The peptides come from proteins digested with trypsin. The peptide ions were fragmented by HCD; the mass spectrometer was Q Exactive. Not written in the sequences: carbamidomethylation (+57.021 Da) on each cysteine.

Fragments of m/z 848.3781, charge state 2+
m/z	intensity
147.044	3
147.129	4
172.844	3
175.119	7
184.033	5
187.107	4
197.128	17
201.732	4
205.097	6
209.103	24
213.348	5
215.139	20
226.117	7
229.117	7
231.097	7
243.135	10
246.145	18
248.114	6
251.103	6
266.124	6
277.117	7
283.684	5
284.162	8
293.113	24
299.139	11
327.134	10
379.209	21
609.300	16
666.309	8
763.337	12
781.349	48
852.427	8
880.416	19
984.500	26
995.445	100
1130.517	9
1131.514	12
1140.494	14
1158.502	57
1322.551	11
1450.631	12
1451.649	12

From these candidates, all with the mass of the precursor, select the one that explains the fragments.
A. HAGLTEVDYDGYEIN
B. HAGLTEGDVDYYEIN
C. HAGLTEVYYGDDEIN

The answer is B. The b and y ion matches total 7 for A, 10 for B and 6 for C.

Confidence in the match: 99%
Peak identities:
int. LT-H2O: 197.128
b2: 209.103
int. LT: 215.139
y2-NH3: 229.117
int. TE: 231.097
int. EI: 243.135
y2: 246.145
b3-H2O: 248.114
b3: 266.124
int. YE: 293.113
int. YY-CO: 299.139
int. YY: 327.134
b4: 379.209
b6: 609.300
b8-H2O: 763.337
b8: 781.349
b9: 880.416
b10: 995.445
a11: 1130.517
a11 isotope: 1131.514
b11-H2O: 1140.494
b11: 1158.502
b13: 1450.631